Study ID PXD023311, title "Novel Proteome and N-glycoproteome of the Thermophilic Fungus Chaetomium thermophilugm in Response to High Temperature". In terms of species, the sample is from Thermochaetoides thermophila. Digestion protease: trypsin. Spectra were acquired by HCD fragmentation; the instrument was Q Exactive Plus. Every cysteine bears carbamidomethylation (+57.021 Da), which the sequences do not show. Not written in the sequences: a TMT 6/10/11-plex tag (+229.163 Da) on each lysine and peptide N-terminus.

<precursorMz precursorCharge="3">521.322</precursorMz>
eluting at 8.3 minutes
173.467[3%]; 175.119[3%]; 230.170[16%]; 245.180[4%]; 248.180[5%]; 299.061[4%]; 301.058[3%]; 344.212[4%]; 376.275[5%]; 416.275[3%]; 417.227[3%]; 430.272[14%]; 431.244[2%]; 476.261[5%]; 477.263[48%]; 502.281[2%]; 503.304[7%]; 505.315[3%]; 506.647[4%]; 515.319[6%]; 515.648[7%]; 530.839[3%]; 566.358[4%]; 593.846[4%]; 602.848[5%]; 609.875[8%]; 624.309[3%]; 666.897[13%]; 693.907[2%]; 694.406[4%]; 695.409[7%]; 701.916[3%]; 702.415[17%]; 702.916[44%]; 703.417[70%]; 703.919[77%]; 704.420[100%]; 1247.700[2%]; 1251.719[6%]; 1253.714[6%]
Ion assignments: 376.275 y(1) | 505.315 y(2) | 703.417 y(4) | 530.839 y(5) 2+ | 566.358 y(6) 2+ | 609.875 y(7) 2+ | 344.212 b(1) | 431.244 b(2) | 502.281 b(3) | 430.272 b(4) 2+ | 593.846 b(7) 2+ | 515.319 p-H2O 3+ | 515.648 p-NH3 3+ | 230.170 cleaved tag
Call: NSAKPTEK
Posterior probability: 99%
PTMs: only the fixed ones | Molecular formula: C60[13C]12H123N14[15N]3O20 | Bond coverage: 6 of 7 | Measured neutral mass: 1560.944 Da